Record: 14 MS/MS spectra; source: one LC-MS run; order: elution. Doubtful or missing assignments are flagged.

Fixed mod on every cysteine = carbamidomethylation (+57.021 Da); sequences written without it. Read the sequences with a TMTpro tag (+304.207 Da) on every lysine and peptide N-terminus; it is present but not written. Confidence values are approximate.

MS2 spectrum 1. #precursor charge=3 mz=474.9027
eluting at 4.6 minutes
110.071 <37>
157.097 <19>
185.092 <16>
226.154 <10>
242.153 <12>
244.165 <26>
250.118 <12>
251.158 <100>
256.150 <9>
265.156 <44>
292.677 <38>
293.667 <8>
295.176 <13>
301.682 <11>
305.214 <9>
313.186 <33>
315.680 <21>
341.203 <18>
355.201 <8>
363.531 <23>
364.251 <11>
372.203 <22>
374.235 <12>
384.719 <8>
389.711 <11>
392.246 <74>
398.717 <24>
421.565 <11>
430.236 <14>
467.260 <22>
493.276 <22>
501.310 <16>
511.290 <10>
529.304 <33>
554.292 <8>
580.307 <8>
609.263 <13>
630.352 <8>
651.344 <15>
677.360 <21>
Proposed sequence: YS(ph)GTLNLDR (very low); YSGT(ph)LNLDR (very low); Y(ph)SGTLNLDR (very low)
Observed mass: 1421.686 Da
Assigned peaks, taking the likeliest candidate:
  630.352 y5
  315.680 y5²⁺
  305.214 tag ion

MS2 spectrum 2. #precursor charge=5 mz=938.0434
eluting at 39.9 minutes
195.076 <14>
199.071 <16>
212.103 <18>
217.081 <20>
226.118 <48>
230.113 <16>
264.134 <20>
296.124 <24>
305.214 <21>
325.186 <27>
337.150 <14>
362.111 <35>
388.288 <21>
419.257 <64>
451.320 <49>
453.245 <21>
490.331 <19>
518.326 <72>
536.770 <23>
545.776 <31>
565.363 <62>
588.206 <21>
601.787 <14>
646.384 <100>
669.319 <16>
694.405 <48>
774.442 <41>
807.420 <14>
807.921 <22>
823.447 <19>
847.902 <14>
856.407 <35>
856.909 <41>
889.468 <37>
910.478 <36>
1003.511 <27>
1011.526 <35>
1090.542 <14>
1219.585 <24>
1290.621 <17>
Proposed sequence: NVQQDNSEAGTQPQVQTDAQQTSQSPPS(ph)PELTSEENK (high)
Precursor error: -1.2 ppm
Species: Homo sapiens
Observed mass: 4685.181 Da
Assigned peaks:
  451.320 y1
  565.363 y2
  694.405 y3
  823.447 y4
  910.478 y5
  1011.526 y6
  856.407 y12²⁺
  419.257 b1
  518.326 b2
  646.384 b3
  774.442 b4
  889.468 b5
  1003.511 b6
  1090.542 b7
  1219.585 b8
  1290.621 b9
  807.420 y12-H3PO4²⁺
  847.902 y12-NH3²⁺
  490.331 a2
  199.071 SE-H2O internal
  212.103 TQ-H2O internal
  217.081 SE internal
  226.118 QP internal
  230.113 TQ internal
  325.186 PQV internal
  362.111 PPS(ph) internal
  453.245 QPQV internal
  588.206 PPS(ph)PE internal
  669.319 PQVQTD internal
  305.214 tag ion
  807.921 y12-H3PO4²⁺ 13C
  856.909 y12²⁺ 13C

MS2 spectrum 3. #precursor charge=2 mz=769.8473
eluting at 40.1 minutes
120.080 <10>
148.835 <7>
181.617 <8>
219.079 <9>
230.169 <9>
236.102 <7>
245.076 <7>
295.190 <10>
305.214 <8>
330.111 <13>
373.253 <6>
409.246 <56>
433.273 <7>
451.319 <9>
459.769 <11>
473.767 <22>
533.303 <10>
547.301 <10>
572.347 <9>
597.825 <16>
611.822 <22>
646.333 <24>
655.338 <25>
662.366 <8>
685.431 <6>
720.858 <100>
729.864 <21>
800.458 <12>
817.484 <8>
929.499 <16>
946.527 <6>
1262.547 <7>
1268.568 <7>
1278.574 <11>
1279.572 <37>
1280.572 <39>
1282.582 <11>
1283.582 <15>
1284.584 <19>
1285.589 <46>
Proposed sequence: QRIDEFES(ph)M (very high)
Precursor error: -0.5 ppm
Observed mass: 1537.680 Da
Assigned peaks:
  433.273 b1
  817.484 b4
  409.246 b4²⁺
  946.527 b5
  473.767 b5²⁺
  547.301 b6²⁺
  611.822 b7²⁺
  219.079 y2-H3PO4
  572.347 b2-NH3
  685.431 b3-NH3
  800.458 b4-NH3
  929.499 b5-NH3
  646.333 b8-H3PO4²⁺
  720.858 precursor-H3PO4²⁺
  245.076 DE internal
  120.080 imm(F)
  305.214 tag ion

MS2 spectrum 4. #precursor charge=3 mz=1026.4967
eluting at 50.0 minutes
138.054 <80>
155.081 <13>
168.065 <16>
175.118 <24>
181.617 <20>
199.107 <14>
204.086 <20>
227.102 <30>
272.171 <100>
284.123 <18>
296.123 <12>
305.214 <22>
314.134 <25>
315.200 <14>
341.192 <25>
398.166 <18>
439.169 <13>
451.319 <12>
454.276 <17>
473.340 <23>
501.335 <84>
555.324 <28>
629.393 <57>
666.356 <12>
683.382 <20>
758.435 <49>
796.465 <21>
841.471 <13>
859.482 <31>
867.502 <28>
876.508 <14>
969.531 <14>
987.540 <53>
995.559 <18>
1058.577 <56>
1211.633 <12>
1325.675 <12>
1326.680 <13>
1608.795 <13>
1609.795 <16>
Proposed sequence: PVQETQAPESPGENSEQALQTLS(ph)PR (very high)
Precursor error: +0.3 ppm
Species: Homo sapiens
Observed mass: 3076.468 Da
Assigned peaks:
  175.118 y1
  272.171 y2
  439.169 y3
  501.335 b2
  629.393 b3
  758.435 b4
  859.482 b5
  987.540 b6
  1058.577 b7
  341.192 y3-H3PO4
  454.276 y4-H3PO4
  555.324 y5-H3PO4
  683.382 y6-H3PO4
  796.465 y7-H3PO4
  867.502 y8-H3PO4
  995.559 y9-H3PO4
  1211.633 y11-H3PO4
  1325.675 y12-H3PO4
  1608.795 y15-H3PO4
  841.471 b5-H2O
  969.531 b6-H2O
  473.340 a2
  155.081 PG internal
  199.107 PE-CO internal
  227.102 PE internal
  284.123 PGE internal
  296.123 PES-H2O internal
  314.134 PES internal
  398.166 PGEN internal
  305.214 tag ion
  1326.680 y12-H3PO4 13C
  1609.795 y15-H3PO4 13C

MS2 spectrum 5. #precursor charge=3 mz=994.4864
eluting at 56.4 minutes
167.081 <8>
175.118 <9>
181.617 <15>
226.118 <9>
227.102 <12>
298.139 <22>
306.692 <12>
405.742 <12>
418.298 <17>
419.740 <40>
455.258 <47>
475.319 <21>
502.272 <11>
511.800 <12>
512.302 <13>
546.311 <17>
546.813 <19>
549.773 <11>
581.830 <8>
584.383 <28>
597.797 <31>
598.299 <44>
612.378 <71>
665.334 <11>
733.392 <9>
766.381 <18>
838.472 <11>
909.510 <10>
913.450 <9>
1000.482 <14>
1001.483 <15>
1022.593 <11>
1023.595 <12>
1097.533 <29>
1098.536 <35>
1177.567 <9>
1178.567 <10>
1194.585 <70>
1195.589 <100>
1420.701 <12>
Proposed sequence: LGHPEALS(ph)AGTGSPQPPSFTYAQQR (high)
Precursor error: -1.0 ppm
Species: Homo sapiens
Observed mass: 2980.437 Da
Assigned peaks:
  175.118 y1
  502.272 y4
  665.334 y5
  766.381 y6
  913.450 y7
  1000.482 y8
  1097.533 y9
  1194.585 y10
  597.797 y10²⁺
  418.298 b1
  475.319 b2
  612.378 b3
  306.692 b3²⁺
  838.472 b5
  419.740 b5²⁺
  909.510 b6
  455.258 b6²⁺
  1022.593 b7
  511.800 b7²⁺
  1177.567 y10-NH3
  546.311 b8-H3PO4²⁺
  581.830 b9-H3PO4²⁺
  584.383 a3
  226.118 PQ internal
  227.102 PE internal
  298.139 PEA internal
  512.302 b7²⁺ 13C
  546.813 b8-H3PO4²⁺ 13C
  598.299 y10²⁺ 13C
  1001.483 y8 13C
  1023.595 b7 13C
  1098.536 y9 13C
  1178.567 y10-NH3 13C
  1195.589 y10 13C

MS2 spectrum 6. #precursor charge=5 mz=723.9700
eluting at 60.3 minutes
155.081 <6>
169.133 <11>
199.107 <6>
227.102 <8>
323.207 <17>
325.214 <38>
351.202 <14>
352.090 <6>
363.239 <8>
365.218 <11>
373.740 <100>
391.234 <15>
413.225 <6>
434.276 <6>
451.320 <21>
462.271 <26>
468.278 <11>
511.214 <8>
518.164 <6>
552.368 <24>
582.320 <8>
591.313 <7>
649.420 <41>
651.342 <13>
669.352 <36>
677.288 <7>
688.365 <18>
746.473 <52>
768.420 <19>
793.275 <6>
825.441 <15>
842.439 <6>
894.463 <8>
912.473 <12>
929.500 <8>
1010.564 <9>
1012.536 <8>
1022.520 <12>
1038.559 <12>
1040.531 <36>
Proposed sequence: YGGSVGSQPPPVAPEPGPVPSS(ph)PSQEPPTK (low); YGGSVGSQPPPVAPEPGPVPS(ph)SPSQEPPTK (very low); YGGSVGSQPPPVAPEPGPVPSSPS(ph)QEPPTK (very low)
Species: Homo sapiens
Observed mass: 3614.814 Da
Assigned peaks, taking the likeliest candidate:
  451.320 y1
  552.368 y2
  649.420 y3
  325.214 y3²⁺
  746.473 y4
  373.740 y4²⁺
  468.278 b1
  582.320 b3
  669.352 b4
  768.420 b5
  825.441 b6
  912.473 b7
  1040.531 b8
  651.342 b4-H2O
  894.463 b7-H2O
  1022.520 b8-H2O
  1012.536 a8
  155.081 PG internal
  199.107 PT internal
  227.102 PE internal
  351.202 PGPV internal
  352.090 PSS(ph) internal
  365.218 PPVA internal
  391.234 PPPV internal
  462.271 PPPVA internal
  591.313 PPVAPE internal

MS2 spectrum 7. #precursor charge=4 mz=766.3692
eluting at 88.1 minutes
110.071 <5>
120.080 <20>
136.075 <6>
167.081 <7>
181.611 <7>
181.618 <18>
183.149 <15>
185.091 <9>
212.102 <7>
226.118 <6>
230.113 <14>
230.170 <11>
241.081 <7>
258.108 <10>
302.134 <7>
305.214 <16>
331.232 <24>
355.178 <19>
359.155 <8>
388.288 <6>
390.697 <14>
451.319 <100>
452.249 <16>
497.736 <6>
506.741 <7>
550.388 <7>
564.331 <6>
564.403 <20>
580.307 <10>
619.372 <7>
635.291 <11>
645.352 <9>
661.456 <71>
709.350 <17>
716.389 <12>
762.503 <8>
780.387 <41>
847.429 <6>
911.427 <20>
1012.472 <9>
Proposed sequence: M(ox)QEAMTQEVSDVFS(ph)DTTTPIK (very low); M(ox)QEAMTQEVS(ph)DVFSDTTTPIK (very low); M(ox)QEAMTQEVSDVFSDT(ph)TTPIK (very low); M(ox)QEAMTQEVSDVFSDTT(ph)TPIK (very low)
Species: Homo sapiens
Observed mass: 3061.448 Da
Assigned peaks, taking the likeliest candidate:
  451.319 y1
  564.403 y2
  661.456 y3
  331.232 y3²⁺
  762.503 y4
  452.249 b1
  580.307 b2
  709.350 b3
  780.387 b4
  911.427 b5
  1012.472 b6
  645.352 b3-CH4SO
  716.389 b4-CH4SO
  847.429 b5-CH4SO
  212.102 TQ-H2O internal
  230.113 TQ internal
  258.108 QE internal
  302.134 VSD internal
  359.155 TQE internal
  120.080 imm(F)
  305.214 tag ion

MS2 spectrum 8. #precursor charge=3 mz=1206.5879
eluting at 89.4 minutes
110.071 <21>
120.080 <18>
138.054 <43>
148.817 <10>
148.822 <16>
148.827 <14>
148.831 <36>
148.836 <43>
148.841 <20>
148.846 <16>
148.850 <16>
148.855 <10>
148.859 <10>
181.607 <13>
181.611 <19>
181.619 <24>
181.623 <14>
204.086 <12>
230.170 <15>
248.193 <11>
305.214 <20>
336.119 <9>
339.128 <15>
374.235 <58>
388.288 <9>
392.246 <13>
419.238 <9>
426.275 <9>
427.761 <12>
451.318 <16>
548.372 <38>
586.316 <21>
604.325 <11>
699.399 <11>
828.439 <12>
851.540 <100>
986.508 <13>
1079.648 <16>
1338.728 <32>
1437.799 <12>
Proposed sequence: S(ph)PDLEASLDTLENNCHVGSDIDFRPK (high)
Precursor error: +1.5 ppm
Species: Homo sapiens
Observed mass: 3616.742 Da
Assigned peaks:
  451.318 y1
  548.372 y2
  851.540 y4
  426.275 y4²⁺
  1079.648 y6
  1338.728 y9
  1437.799 y10
  586.316 b3-H3PO4
  699.399 b4-H3PO4
  828.439 b5-H3PO4
  986.508 b7-H3PO4
  110.071 imm(H)
  120.080 imm(F)
  305.214 tag ion

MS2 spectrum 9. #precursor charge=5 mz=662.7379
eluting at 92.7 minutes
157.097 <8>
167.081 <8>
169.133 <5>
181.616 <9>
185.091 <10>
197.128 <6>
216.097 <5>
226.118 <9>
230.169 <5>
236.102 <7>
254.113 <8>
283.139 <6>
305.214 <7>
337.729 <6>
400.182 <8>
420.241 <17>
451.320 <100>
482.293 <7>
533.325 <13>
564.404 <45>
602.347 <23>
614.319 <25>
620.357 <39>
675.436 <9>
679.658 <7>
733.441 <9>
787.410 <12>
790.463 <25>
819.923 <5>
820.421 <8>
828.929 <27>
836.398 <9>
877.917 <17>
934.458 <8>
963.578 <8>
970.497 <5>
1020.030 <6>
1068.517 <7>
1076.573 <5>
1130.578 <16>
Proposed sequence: DLSLGLDDS(ph)RTNT(ph)PQGVLPSSQLK (moderate); DLSLGLDDSRT(ph)NT(ph)PQGVLPSSQLK (very low)
Species: Homo sapiens
Observed mass: 3308.653 Da
Assigned peaks, taking the likeliest candidate:
  451.320 y1
  564.404 y2
  963.578 y6
  482.293 y6²⁺
  420.241 b1
  533.325 b2
  620.357 b3
  733.441 b4
  790.463 b5
  836.398 b12²⁺
  675.436 y3-NH3
  602.347 b3-H2O
  787.410 b12-H3PO4²⁺
  877.917 b13-H3PO4²⁺
  1068.517 b17-H3PO4²⁺
  157.097 GV internal
  167.081 PS-H2O internal
  185.091 PS internal
  216.097 TN internal
  226.118 PQ internal
  283.139 PQG internal
  400.182 PSSQ internal
  305.214 tag ion

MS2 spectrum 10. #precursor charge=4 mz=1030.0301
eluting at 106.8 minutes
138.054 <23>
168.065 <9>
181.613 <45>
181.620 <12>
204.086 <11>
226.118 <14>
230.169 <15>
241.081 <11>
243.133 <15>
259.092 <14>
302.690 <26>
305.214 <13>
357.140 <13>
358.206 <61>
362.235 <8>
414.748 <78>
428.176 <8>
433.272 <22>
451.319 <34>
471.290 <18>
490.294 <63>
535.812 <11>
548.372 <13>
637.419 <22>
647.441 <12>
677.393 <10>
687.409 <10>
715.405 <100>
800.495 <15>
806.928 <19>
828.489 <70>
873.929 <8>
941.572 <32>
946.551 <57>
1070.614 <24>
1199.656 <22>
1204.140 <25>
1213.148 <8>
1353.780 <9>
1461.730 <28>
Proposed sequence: GAGPQLLEELDNAPGSDAAELELAPART(ph)PPDSVK (high)
Precursor error: -0.0 ppm
Species: Homo sapiens
Observed mass: 4116.091 Da
Assigned peaks:
  451.319 y1
  637.419 y3
  946.551 y6
  362.235 b1
  433.272 b2
  490.294 b3
  715.405 b5
  828.489 b6
  941.572 b7
  1070.614 b8
  1199.656 b9
  1353.780 y10-H3PO4
  677.393 y10-H3PO4²⁺
  1204.140 y21-H3PO4²⁺
  687.409 a5
  800.495 a6
  226.118 PQ internal
  241.081 EE-H2O internal
  243.133 LE internal
  259.092 EE internal
  357.140 PGSD internal
  428.176 PGSDA internal
  305.214 tag ion

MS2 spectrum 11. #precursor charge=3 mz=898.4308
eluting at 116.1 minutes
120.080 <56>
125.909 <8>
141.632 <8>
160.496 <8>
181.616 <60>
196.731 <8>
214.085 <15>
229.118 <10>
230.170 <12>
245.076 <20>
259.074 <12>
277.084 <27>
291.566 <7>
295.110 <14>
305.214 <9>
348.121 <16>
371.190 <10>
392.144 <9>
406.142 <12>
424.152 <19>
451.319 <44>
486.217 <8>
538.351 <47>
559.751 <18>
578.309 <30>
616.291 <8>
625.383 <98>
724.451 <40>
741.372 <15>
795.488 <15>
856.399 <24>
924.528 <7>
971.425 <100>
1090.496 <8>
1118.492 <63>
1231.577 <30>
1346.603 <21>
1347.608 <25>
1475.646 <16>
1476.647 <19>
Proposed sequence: GSEYDDFLDEFM(ox)EAVSSK (very high)
Precursor error: -0.2 ppm
Species: Homo sapiens
Observed mass: 2692.271 Da
Assigned peaks:
  451.319 y1
  538.351 y2
  625.383 y3
  724.451 y4
  795.488 y5
  924.528 y6
  578.309 b3
  741.372 b4
  856.399 b5
  971.425 b6
  1118.492 b7
  1231.577 b8
  1346.603 b9
  1475.646 b10
  1090.496 a7
  229.118 LD internal
  245.076 DE internal
  259.074 M(ox)E-H2O internal
  277.084 M(ox)E internal
  295.110 FM(ox) internal
  348.121 M(ox)EA internal
  392.144 DEF internal
  406.142 EFM(ox)-H2O internal
  424.152 EFM(ox) internal
  120.080 imm(F)
  305.214 tag ion
  1347.608 b9 13C
  1476.647 b10 13C

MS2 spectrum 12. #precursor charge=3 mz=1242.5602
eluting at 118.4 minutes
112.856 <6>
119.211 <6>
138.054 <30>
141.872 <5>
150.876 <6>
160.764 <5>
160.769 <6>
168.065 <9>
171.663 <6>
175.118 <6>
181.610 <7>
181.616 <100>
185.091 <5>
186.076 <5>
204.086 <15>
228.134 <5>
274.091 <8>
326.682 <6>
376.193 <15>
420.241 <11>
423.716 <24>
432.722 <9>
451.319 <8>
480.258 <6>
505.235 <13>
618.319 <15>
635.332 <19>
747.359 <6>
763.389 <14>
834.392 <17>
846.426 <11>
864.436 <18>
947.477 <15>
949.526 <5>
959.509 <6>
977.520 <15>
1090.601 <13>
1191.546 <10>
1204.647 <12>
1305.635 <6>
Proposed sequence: DSQQTLINIPS(ph)LNDSDS(ph)EIEDISEIESNR (very low); DSQQTLINIPS(ph)LNDS(ph)DSEIEDISEIESNR (very low); DSQQTLINIPSLNDS(ph)DS(ph)EIEDISEIESNR (very low)
Species: Homo sapiens
Observed mass: 3724.659 Da
Assigned peaks, taking the likeliest candidate:
  175.118 y1
  376.193 y3
  505.235 y4
  618.319 y5
  747.359 y6
  834.392 y7
  947.477 y8
  1191.546 y10
  420.241 b1
  635.332 b3
  763.389 b4
  864.436 b5
  977.520 b6
  1090.601 b7
  1204.647 b8
  846.426 b5-H2O
  959.509 b6-H2O
  949.526 a6
  228.134 IN internal

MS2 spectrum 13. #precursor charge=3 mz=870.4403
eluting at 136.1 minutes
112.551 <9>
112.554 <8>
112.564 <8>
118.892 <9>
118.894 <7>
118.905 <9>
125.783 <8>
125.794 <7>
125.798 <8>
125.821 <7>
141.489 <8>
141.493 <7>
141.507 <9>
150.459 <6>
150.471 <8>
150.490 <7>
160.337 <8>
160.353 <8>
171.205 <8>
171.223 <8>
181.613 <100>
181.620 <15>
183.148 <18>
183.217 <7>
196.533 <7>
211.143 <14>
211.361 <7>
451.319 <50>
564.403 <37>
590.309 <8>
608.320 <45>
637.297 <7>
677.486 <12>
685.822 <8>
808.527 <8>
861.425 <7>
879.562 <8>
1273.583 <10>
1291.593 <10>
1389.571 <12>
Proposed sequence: DSTPS(ph)SLDSDPLMAMLLK (low); DSTPSS(ph)LDSDPLMAMLLK (very low); DSTPSSLDS(ph)DPLMAMLLK (very low)
Species: Homo sapiens
Observed mass: 2608.299 Da
Assigned peaks, taking the likeliest candidate:
  451.319 y1
  564.403 y2
  677.486 y3
  808.527 y4
  879.562 y5
  608.320 b3
  1389.571 b10
  590.309 b3-H2O
  861.425 b6-H3PO4
  1291.593 b10-H3PO4

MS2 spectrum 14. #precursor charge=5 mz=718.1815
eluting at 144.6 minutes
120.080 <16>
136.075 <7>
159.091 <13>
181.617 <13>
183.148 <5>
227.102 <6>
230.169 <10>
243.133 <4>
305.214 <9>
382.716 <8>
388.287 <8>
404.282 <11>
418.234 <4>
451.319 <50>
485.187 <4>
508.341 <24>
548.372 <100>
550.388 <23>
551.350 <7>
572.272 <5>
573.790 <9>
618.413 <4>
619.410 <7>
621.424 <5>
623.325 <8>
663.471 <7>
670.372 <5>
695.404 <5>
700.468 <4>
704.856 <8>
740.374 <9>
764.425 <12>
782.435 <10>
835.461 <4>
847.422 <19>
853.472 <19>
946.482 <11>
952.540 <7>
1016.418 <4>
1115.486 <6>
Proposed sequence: VFSGSAVPAPEEESFEVWLEQATEIVK (high)
Precursor error: -0.8 ppm
Species: Homo sapiens
Observed mass: 3585.871 Da
Assigned peaks:
  451.319 y1
  550.388 y2
  663.471 y3
  404.282 b1
  551.350 b2
  695.404 b4
  782.435 b5
  853.472 b6
  952.540 b7
  764.425 b5-H2O
  835.461 b6-H2O
  485.187 PEEE internal
  120.080 imm(F)
  159.091 imm(W)
  305.214 tag ion

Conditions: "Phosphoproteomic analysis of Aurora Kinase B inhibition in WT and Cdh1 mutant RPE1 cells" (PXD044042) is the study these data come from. organism=Homo sapiens. Recorded for this sample: strain: RPE1; material: cells; tmt mix: wild type and Cdh1 mutant, barasertib and untreated. Digestion was done with trypsin. Fragmentation was carried out by HCD, with Orbitrap Eclipse as the instrument.